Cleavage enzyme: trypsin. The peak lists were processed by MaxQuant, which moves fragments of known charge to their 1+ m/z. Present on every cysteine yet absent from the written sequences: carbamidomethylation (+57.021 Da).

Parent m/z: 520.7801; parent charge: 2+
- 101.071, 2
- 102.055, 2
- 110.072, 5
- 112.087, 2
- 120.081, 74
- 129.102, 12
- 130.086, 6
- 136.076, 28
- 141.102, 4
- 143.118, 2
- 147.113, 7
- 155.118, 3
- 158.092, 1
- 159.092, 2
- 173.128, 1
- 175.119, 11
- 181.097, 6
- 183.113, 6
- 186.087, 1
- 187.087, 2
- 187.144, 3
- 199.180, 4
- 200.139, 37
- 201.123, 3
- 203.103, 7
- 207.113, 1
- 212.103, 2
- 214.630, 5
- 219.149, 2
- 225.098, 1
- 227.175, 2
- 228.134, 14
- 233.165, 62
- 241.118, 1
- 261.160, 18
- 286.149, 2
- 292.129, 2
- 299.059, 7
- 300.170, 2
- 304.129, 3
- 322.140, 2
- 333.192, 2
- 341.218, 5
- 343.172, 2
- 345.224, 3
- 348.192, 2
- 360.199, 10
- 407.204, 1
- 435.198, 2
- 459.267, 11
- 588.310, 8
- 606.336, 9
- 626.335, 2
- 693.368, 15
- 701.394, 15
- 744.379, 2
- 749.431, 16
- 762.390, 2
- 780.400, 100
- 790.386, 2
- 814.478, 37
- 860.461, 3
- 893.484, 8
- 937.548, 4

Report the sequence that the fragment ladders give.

Precursor m/z 520.7801, charge 2+, neutral mass 1039.546 Da.

y ions read from the C-terminal end; the starting point is water plus a proton (19.018):
y1 175.119: +156.101 = R
y3 360.199: +185.080 = a gap, perhaps A + N, or G + Q
y4 459.267: +99.068 = V
y5 606.336: +147.069 = F
y6 693.368: +87.032 = S
y7 780.400: +87.032 = S
y8 893.484: +113.084 = L/I
Intact peptide (MH+) less the final y ion: 147.07 = F

b series, N-terminal end first, starting from the mass of a proton (1.007):
b2 261.160: +260.153 = a gap, perhaps F + L/I
b3 348.192: +87.032 = S

Combined: FLSSFV<185.080>R. These steps give only the mass of each gap. L stands for leucine or isoleucine, which have the same mass.

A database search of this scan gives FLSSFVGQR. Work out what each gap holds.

- GQ: calculated 185.080, observed 185.080
The whole peptide comes to 1039.545 Da, against 1039.546 measured.

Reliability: very high
Ions assigned: 101.071 imm. Q | 112.087 imm. R-NH3 | 120.081 imm. F | 158.092 y1-NH3 | 173.128 internal LS-CO | 175.119 y1 | 183.113 internal LS-H2O | 186.087 internal GQ | 201.123 internal LS | 233.165 a2 | 261.160 b2 | 286.149 y2-NH3 | 304.129 internal SSF-H2O | 322.140 internal SSF | 343.172 y3-NH3 | 348.192 b3 | 360.199 y3 | 459.267 y4 | 606.336 y5 | 693.368 y6 | 762.390 y7-H2O | 780.400 y7 | 893.484 y8